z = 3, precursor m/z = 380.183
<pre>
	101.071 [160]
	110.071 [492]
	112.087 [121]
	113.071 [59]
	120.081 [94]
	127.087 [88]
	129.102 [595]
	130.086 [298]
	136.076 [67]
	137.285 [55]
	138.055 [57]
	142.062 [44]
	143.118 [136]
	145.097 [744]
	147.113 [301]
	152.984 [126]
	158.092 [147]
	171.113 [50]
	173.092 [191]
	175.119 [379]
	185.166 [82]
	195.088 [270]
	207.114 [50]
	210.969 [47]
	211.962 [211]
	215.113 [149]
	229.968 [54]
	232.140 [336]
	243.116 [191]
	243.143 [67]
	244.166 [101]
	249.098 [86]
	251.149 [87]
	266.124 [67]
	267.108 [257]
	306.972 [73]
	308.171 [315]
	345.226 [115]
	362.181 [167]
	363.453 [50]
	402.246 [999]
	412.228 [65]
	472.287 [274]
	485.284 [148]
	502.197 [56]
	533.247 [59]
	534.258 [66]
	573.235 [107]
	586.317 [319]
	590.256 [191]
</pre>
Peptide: KM[+15.9949]ENAM[+15.9949]GLGR 0.99
PTMs: oxidation on M2 and oxidation on M6 | Elemental formula: C44H79N15O16S2 | Monoisotopic mass: 1137.5271 Da | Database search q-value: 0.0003 | Observed mass: 1137.527 Da | Residues whose order the peaks leave open: K1-A5
Fragment ions: 112.087 (imm R-NH3), 158.092 (y1-NH3), 175.119 (y1), 215.113 (y2-NH3), 232.140 (y2), 345.226 (y3), 402.246 (y4), 485.284 (y5-CH4SO), 502.197 (b4-NH3), 573.235 (b5-NH3), 590.256 (b5)

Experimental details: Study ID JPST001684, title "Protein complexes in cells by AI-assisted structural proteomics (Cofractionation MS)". Sample species: Bacillus subtilis subsp. subtilis str. 168. Sample conditions: strain: 168. The digestion used trypsin. Spectra from Q Exactive.